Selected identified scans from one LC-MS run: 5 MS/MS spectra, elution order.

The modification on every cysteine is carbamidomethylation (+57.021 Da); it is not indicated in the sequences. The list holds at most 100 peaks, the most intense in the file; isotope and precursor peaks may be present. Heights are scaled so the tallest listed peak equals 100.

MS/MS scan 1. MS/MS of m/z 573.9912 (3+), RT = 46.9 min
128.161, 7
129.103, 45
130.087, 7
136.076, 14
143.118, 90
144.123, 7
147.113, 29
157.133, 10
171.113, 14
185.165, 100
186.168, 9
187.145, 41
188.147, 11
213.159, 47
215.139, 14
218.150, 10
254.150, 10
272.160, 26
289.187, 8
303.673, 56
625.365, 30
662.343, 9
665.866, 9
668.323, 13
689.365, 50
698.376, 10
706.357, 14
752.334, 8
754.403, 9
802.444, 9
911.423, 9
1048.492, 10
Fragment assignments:
- a2+, 185.165
- internal VA-CO, 143.118
- y7+, 689.365
- b2+, 213.159
- y1-H2O+, 129.103
- y7-CH4SO+, 625.365
- y1+, 147.113
- y3-NH3+, 272.160
- internal VA, 171.113
- y2+, 218.150
- y15++, 662.343
- y8+, 802.444
- a2+ iso1, 186.168
- y17++, 754.403
- y3+, 289.187
- internal VA-CO iso1, 144.123
- y1-NH3+, 130.087
Candidate sequences:
1) VIIAGAGGAAHLPGM(+15.99)VAAK [0.90]

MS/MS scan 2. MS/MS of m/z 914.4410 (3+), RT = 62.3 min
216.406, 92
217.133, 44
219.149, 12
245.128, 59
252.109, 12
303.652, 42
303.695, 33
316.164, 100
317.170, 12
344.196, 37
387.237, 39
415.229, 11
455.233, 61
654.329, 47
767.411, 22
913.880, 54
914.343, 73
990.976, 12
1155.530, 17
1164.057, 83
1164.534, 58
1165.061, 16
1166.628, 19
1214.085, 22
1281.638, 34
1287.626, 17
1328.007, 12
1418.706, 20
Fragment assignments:
- b3+, 316.164
- y4+, 455.233
- internal PF, 245.128
- y6+, 654.329
- internal PF-CO, 217.133
- a4+, 387.237
- internal PFV, 344.196
- y13+, 1281.638
- y7+, 767.411
- y14+, 1418.706
- y12+, 1166.628
- y23-NH3++, 1155.530
- b3+ iso1, 317.170
- internal HN, 252.109
- y19++, 990.976
- b4+, 415.229
Candidate sequences:
1) APFVGTGMEYQAAHDSGAAIIAQHNGK [0.90]

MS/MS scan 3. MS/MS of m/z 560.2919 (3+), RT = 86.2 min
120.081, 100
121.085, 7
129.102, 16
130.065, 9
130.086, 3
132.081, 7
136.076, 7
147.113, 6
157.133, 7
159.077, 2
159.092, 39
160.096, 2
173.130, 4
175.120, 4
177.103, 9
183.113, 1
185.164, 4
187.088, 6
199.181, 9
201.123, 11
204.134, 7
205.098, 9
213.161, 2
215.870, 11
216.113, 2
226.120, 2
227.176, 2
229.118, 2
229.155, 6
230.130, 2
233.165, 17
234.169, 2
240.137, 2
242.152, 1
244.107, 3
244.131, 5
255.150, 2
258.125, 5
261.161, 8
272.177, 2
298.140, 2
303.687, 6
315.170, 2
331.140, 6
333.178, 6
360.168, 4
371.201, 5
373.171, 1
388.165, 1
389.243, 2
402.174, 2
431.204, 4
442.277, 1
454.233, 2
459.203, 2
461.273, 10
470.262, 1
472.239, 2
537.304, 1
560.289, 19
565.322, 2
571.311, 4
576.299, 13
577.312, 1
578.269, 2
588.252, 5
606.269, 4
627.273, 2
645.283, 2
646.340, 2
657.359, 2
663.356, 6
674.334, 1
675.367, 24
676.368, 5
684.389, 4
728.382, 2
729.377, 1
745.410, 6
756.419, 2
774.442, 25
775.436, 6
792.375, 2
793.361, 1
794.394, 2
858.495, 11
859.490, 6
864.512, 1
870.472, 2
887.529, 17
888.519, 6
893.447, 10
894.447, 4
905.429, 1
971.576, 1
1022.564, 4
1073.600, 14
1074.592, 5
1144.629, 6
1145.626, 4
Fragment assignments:
- imm F, 120.081
- imm W, 159.092
- y7+, 774.442
- y6+, 675.367
- precursor+++, 560.289
- y8+, 887.529
- y1-H2O+, 129.102
- y9+, 1073.600
- y5+, 576.299
- y4+, 461.273
- b2+, 205.098
- a2+, 177.103
- imm F iso1, 121.085
- y2+, 204.134
- y1+, 147.113
- y10+, 1144.629
- y3+, 333.178
- b4-H2O+, 331.140
- b2-H2O+, 187.088
- internal WA, 258.125
- b6-H2O+, 588.252
- y6+ iso1, 676.368
- internal DK, 244.131
- b6+, 606.269
- internal LV-CO, 185.164
- y10+ iso1, 1145.626
- y1-NH3+, 130.086
- internal GW, 244.107
- internal LV, 213.161
- internal VDKE, 472.239
- y3-H2O+, 315.170
- y6-H2O+, 657.359
- internal GW-CO, 216.113
- y7-H2O+, 756.419
- a6+, 578.269
- internal WA-CO, 230.130
- imm W iso1, 160.096
- internal DKE, 373.171
- internal GSGW, 388.165
- y9++, 537.304
- b8+, 905.429
Candidate sequences:
1) FGSGWAWLVVDKEGK [0.99]

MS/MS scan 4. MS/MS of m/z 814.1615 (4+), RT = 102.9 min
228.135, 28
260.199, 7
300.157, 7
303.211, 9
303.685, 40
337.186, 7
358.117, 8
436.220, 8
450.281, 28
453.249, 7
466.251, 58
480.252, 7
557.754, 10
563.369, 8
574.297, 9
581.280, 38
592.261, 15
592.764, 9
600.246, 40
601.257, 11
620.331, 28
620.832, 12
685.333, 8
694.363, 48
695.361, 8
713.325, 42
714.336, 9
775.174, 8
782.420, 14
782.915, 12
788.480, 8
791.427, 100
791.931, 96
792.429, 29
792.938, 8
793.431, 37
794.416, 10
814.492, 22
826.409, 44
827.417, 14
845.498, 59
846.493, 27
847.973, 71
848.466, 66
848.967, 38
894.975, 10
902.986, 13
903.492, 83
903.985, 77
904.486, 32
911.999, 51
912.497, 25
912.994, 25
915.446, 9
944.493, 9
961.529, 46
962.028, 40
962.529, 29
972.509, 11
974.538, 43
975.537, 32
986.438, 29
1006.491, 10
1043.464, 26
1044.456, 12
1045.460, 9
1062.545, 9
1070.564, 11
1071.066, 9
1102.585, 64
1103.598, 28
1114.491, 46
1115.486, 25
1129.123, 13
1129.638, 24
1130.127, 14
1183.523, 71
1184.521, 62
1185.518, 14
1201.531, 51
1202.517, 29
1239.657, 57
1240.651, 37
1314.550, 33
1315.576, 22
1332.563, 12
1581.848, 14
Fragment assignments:
- y14++, 791.427
- y14++ iso1, 791.931
- y16-NH3++, 903.492
- y15++, 847.973
- b11-H2O+, 1183.523
- y9+, 1102.585
- b11-H2O+ iso1, 1184.521
- y7+, 845.498
- y10+, 1239.657
- b11+, 1201.531
- y16++, 911.999
- b10+, 1114.491
- y17++, 961.529
- b7+, 826.409
- y8+, 974.538
- b6+, 713.325
- b5+, 600.246
- y17++ iso1, 962.028
- y10+ iso1, 1240.651
- b12-H2O+, 1314.550
- y8+ iso1, 975.537
- b8+, 986.438
- y14++ iso2, 792.429
- y17++ iso2, 962.529
- internal VQ, 228.135
- y3+, 450.281
- y9+ iso1, 1103.598
- y10++, 620.331
- b9+, 1043.464
- b10+ iso1, 1115.486
- y16++ iso2, 912.994
- y16++ iso1, 912.497
- b11-H2O++, 592.261
- y14+, 1581.848
- b11-H2O+ iso2, 1185.518
- b7+ iso1, 827.417
- y14-H2O++, 782.420
- y16-H2O++, 902.986
- b12+, 1332.563
- y10++ iso1, 620.832
- y19++, 1070.564
- b11++, 601.257
- b10++, 557.754
- y19++ iso1, 1071.066
- b11-H2O++ iso1, 592.764
- y2+, 303.211
- y6+, 788.480
- a6+, 685.333
- y4+, 563.369
Candidate sequences:
1) DAFEHILCGASMVQIGTALHQEGPQIFKR [0.99]

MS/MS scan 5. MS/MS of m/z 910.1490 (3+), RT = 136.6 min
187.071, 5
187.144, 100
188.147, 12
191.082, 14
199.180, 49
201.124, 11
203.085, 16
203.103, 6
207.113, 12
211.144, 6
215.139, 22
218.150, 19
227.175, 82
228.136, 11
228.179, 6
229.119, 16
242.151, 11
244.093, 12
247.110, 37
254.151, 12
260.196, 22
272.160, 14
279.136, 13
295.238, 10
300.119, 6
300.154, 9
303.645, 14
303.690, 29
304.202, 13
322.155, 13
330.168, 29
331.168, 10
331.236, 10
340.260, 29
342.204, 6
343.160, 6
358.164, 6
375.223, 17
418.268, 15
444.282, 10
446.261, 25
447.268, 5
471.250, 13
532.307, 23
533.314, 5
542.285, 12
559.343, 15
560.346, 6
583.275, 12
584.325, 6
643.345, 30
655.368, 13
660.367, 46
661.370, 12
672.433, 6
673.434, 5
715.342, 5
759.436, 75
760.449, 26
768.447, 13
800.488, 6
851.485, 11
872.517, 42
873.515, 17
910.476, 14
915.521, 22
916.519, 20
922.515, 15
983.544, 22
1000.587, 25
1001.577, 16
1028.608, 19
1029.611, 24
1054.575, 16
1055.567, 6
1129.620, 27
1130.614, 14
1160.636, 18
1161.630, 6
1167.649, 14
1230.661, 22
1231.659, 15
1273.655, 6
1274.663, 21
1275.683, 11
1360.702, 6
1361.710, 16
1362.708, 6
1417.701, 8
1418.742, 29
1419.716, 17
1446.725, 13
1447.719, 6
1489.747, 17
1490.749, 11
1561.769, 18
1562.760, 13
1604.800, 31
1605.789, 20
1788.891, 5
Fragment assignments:
- b2+, 227.175
- y7+, 759.436
- a2+, 199.180
- y6+, 660.367
- y8+, 872.517
- y6-NH3+, 643.345
- b3+, 340.260
- y10+, 1129.620
- y9+, 1000.587
- y5+, 532.307
- y9-NH3+, 983.544
- y11+, 1230.661
- y2+, 218.150
- y14+, 1561.769
- y8+ iso1, 873.515
- b10+, 1054.575
- b9-H2O+, 922.515
- y11+ iso1, 1231.659
- y4+, 418.268
- b11+, 1167.649
- internal SLA, 272.160
- y10+ iso1, 1130.614
- b7+, 768.447
- y14+ iso1, 1562.760
- y13+, 1446.725
- y6+ iso1, 661.370
- internal SLA-H2O, 254.151
- b8-H2O+, 851.485
- y2-NH3+, 201.124
- y3+, 331.236
- internal ILD, 342.204
- y13+ iso1, 1447.719
- internal NID, 343.160
- b2+ iso1, 228.179
- y16+, 1788.891
- y5+ iso1, 533.314
Candidate sequences:
1) ILILDEATANIDSETEQLVQNSLAK [0.99]
Likely interfering peptide: TIDAGSNMLDQLLADLK, charge 2, m/z 909.47; its peaks: b2+ 215.139, y2+ 260.196, b3+ 330.168, y3+ 375.223, y4+ 446.261, y5+ 559.343, y6+ 672.433, y7+ 800.488

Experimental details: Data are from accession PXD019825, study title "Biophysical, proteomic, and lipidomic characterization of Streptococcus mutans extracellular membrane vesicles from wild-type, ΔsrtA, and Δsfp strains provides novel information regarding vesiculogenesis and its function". Sample: Streptococcus mutans serotype C. Peptides were produced with trypsin as the protease. Recorded on Q Exactive HF.